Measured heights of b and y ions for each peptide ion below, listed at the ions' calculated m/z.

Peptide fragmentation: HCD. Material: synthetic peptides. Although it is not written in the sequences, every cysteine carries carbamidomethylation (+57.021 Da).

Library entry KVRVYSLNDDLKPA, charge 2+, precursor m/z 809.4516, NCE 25
<peaks>
716.401 <100> [b12(2+)]
187.108 <33> [y2]
652.354 <32> [b11(2+)]
595.812 <25> [b10(2+)]
1190.616 <23> [b10]
1303.700 <20> [b11]
1431.795 <12> [b12]
764.928 <10> [b13(2+)]
315.203 <8> [y3]
1075.589 <7> [b9]
428.287 <6> [y4]
846.520 <3> [b7]
646.404 <3> [b5]
543.314 <2> [y5]
538.298 <1> [b9(2+)]
</peaks>

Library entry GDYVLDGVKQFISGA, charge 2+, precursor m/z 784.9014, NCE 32
<peaks>
336.119 <100> [b3]
234.108 <43> [y3]
435.187 <32> [b4]
147.076 <23> [y2]
1222.610 <21> [b11]
750.414 <20> [y7]
1134.615 <18> [y11]
1021.531 <18> [y10]
1075.542 <17> [b10]
906.504 <14> [y9]
819.388 <11> [b8]
548.271 <9> [b5]
1335.694 <7> [b12]
347.193 <5> [y4]
720.320 <5> [b7]
622.320 <4> [y6]
173.056 <3> [b2]
1233.684 <3> [y12]
538.275 <3> [b10(2+)]
947.483 <3> [b9]
663.298 <3> [b6]
611.809 <2> [b11(2+)]
849.483 <2> [y8]
494.261 <2> [y5]
</peaks>

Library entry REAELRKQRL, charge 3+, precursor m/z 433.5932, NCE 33
<peaks>
407.275 <100> [y6(2+)]
350.732 <83> [y5(2+)]
486.231 <79> [b4]
544.357 <22> [y4]
571.836 <18> [y9(2+)]
507.314 <17> [y8(2+)]
506.288 <15> [b8(2+)]
357.188 <12> [b3]
286.151 <8> [b2]
416.262 <8> [y3]
378.212 <8> [b6(2+)]
</peaks>

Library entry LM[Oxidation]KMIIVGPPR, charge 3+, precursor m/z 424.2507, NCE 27
<peaks>
426.246 <100> [y4]
525.314 <73> [y5]
633.346 <26> [b5]
369.224 <23> [y3]
746.430 <12> [b6]
520.262 <10> [b4]
638.398 <8> [y6]
272.172 <8> [y2]
185.116 <7> [y3(2+)]
261.127 <6> [b2]
175.119 <5> [y1]
263.161 <4> [y5(2+)]
389.222 <4> [b3]
317.177 <3> [b5(2+)]
213.627 <3> [y4(2+)]
579.330 <3> [y10(2+)]
373.719 <2> [b6(2+)]
751.482 <1> [y7]
505.813 <1> [y9(2+)]
882.523 <1> [y8]
845.499 <1> [b7]
319.703 <1> [y6(2+)]
260.635 <1> [b4(2+)]
195.114 <1> [b3(2+)]
</peaks>

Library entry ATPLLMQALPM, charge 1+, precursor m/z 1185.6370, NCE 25
<peaks>
826.449 <100> [b8]
939.533 <78> [b9]
247.111 <27> [y2]
496.313 <23> [b5]
</peaks>

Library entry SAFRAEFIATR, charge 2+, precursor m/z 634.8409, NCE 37
<peaks>
807.436 <100> [y7]
175.119 <85> [y1]
809.394 <70> [b7]
607.356 <50> [y5]
736.399 <45> [y6]
662.326 <43> [b6]
922.478 <41> [b8]
993.515 <33> [b9]
462.246 <22> [b4]
1094.563 <22> [b10]
159.076 <19> [b2]
347.204 <19> [y3]
460.288 <16> [y4]
276.167 <10> [y2]
555.806 <7> [y9(2+)]
306.145 <6> [b3]
482.272 <6> [y8(2+)]
405.201 <5> [b7(2+)]
533.283 <5> [b5]
331.666 <4> [b6(2+)]
591.325 <4> [y10(2+)]
547.785 <3> [b10(2+)]
461.743 <2> [b8(2+)]
</peaks>

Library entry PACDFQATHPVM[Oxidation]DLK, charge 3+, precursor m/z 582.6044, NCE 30
<peaks>
260.197 <100> [y2]
169.097 <65> [b2]
718.380 <60> [y6]
147.113 <59> [y1]
789.358 <51> [y13(2+)]
824.877 <46> [y14(2+)]
743.808 <45> [b13(2+)]
709.343 <23> [y12(2+)]
329.128 <19> [b3]
444.155 <17> [b4]
651.829 <15> [y11(2+)]
514.716 <14> [b9(2+)]
855.439 <14> [y7]
686.295 <9> [b12(2+)]
359.694 <8> [y6(2+)]
</peaks>

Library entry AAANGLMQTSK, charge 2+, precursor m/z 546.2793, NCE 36
<peaks>
143.081 <100> [b2]
594.292 <90> [y5]
764.397 <55> [y7]
335.193 <41> [y3]
878.440 <35> [y8]
949.477 <28> [y9]
463.251 <28> [y4]
234.145 <27> [y2]
147.113 <23> [y1]
707.376 <18> [y6]
214.119 <17> [b3]
385.183 <3> [b5]
</peaks>

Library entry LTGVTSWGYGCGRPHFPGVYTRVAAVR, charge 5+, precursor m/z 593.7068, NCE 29
<peaks>
740.713 <100> [y20(3+)]
667.351 <52> [y18(3+)]
594.846 <45> [y11(2+)]
802.739 <35> [y21(3+)]
865.433 <29> [y23(3+)]
831.750 <29> [y22(3+)]
215.139 <29> [b2]
721.706 <29> [y19(3+)]
396.900 <12> [y11(3+)]
648.344 <11> [y17(3+)]
175.119 <8> [y1]
546.320 <6> [y10(2+)]
595.001 <5> [y16(3+)]
272.160 <4> [b3]
644.305 <3> [b18(3+)]
559.309 <3> [b6]
371.229 <3> [b4]
</peaks>

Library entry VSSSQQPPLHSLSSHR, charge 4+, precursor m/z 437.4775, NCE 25
<peaks>
565.807 <100> [y10(2+)]
517.281 <15> [y9(2+)]
377.540 <8> [y10(3+)]
737.381 <6> [y13(2+)]
486.242 <6> [y4]
187.108 <6> [b2]
686.358 <5> [y6]
412.212 <5> [y7(2+)]
629.836 <4> [y11(2+)]
489.230 <4> [b5]
823.417 <2> [y7]
1033.554 <2> [y9]
175.119 <2> [y1]
693.865 <1> [y12(2+)]
520.934 <1> [y14(3+)]
599.326 <1> [y5]
361.172 <1> [b4]
468.754 <1> [y8(2+)]
491.923 <1> [y13(3+)]
549.945 <1> [y15(3+)]
617.289 <1> [b6]
399.210 <1> [y3]
462.913 <1> [y12(3+)]
1130.607 <1> [y10]
936.501 <1> [y8]
824.414 <1> [y15(2+)]
343.683 <1> [y6(2+)]
345.189 <1> [y9(3+)]
</peaks>

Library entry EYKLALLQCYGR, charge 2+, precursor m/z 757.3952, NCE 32
<peaks>
980.498 <100> [y8]
1093.582 <68> [y9]
909.461 <53> [y7]
796.377 <49> [y6]
683.293 <29> [y5]
611.342 <21> [y10(2+)]
534.292 <20> [b4]
555.234 <13> [y4]
1221.677 <10> [y10]
605.329 <10> [b5]
421.208 <5> [b3]
718.413 <5> [b6]
232.140 <5> [y2]
395.204 <4> [y3]
175.119 <4> [y1]
692.874 <3> [y11(2+)]
293.113 <3> [b2]
831.497 <2> [b7]
455.234 <1> [y7(2+)]
959.556 <1> [b8]
</peaks>

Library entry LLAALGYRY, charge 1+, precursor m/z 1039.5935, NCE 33
<peaks>
369.250 <100> [b4]
298.213 <87> [b3]
858.520 <53> [b8]
227.175 <38> [b2]
482.334 <21> [b5]
539.355 <18> [b6]
558.267 <16> [y4]
338.182 <16> [y2]
671.351 <13> [y5]
742.388 <12> [y6]
501.246 <10> [y3]
702.419 <9> [b7]
813.425 <6> [y7]
</peaks>

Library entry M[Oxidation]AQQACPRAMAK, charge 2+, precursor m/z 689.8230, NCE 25
<peaks>
673.381 <100> [y6]
580.787 <83> [y10(2+)]
833.412 <81> [y7]
904.449 <79> [y8]
1032.508 <75> [y9]
147.113 <47> [y1]
219.080 <42> [b2]
475.197 <40> [b4]
706.265 <39> [b6]
347.138 <38> [b3]
546.234 <38> [b5]
1160.566 <27> [y10]
616.770 <26> [b11(2+)]
616.305 <24> [y11(2+)]
1232.533 <22> [b11]
1161.496 <19> [b10]
218.150 <18> [y2]
</peaks>